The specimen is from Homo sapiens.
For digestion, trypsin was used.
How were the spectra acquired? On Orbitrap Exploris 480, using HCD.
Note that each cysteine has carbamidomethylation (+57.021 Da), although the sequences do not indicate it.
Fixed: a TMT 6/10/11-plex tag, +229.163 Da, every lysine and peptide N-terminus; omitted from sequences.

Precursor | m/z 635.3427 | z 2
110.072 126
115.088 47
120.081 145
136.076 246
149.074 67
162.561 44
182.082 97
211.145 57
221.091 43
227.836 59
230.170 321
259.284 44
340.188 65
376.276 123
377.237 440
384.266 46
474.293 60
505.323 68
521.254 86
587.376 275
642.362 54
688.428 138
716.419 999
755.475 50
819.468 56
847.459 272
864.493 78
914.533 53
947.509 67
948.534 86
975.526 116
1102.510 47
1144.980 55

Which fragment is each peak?
182.082 [y1 +Y] | 377.237 [b1 +F] | 474.293 [b2 +P] | 587.376 [b3 +L] | 716.419 [b4 +E] | 847.459 [b5 +M] | 975.526 [b6 +Q] | 688.428 [a4] | 819.468 [a5] | 211.145 [int PL] | 340.188 [int PLE] | 120.081 [imm(F)] | 136.076 [imm(Y)] | 230.170 [intact tag]

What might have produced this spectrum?
FPLEMQIY, probability 99%

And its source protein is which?
Receptor-type tyrosine-protein phosphatase zeta (PTPRZ1, P23471), residues 149 to 156.

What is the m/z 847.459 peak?
That's b5 at m/z 847.459, in other words the first 5 residues (FPLEM), charge 1+.